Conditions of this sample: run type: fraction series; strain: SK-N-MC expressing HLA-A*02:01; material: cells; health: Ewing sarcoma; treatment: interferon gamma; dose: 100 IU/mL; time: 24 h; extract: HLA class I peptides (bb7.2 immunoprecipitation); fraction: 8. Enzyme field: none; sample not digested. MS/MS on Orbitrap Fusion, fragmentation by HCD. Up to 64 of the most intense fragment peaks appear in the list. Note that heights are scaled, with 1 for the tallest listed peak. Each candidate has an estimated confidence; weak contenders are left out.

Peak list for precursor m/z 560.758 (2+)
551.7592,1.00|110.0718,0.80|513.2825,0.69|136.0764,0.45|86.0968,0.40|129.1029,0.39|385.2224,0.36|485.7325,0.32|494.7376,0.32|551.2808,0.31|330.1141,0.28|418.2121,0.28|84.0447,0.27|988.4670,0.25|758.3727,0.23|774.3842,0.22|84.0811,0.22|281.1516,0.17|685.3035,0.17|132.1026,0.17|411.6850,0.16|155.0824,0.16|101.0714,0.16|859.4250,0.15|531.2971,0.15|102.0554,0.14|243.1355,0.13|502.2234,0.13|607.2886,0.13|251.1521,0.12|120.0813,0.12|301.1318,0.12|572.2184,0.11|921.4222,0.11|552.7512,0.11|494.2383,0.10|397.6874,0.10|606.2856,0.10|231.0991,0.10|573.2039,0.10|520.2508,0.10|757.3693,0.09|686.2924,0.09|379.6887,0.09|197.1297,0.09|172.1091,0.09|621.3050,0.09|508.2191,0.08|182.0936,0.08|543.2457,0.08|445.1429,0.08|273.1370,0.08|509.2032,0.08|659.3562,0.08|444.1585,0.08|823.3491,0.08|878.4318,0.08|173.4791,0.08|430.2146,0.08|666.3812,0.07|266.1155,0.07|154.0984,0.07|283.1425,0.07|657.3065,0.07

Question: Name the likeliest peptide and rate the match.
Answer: QAM(ox)DQLHYV
Probability: 99%

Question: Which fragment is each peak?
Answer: [(84.04, "immonium Q-NH3"), (86.10, "immonium L/I"), (101.07, "a1"), (110.07, "immonium H"), (136.08, "immonium Y"), (172.11, "a2"), (182.09, "b2-H2O"), (251.15, "internal-LH"), (273.14, "internal-HY-CO"), (281.15, "y2"), (283.14, "b3-CH4SO"), (301.13, "internal-HY"), (330.11, "b3-NH3"), (411.69, "b7-H2O^2+"), (418.21, "y3"), (444.16, "b4-H2O"), (445.14, "b4-NH3"), (494.24, "internal-DQLH"), (502.22, "b8^2+"), (531.30, "y4"), (551.76, "precursor-H2O^2+"), (572.22, "b5-H2O"), (573.20, "b5-NH3"), (659.36, "y5"), (685.30, "b6-H2O"), (686.29, "b6-NH3"), (774.38, "y6"), (823.35, "b7-NH3"), (921.42, "y7")]
Probable co-eluting peptide: RLDQPM(ox)TEI/2 at m/z 559.78, with y1 132.10, b3 385.22, b4 513.28, y5 606.29, b6 757.37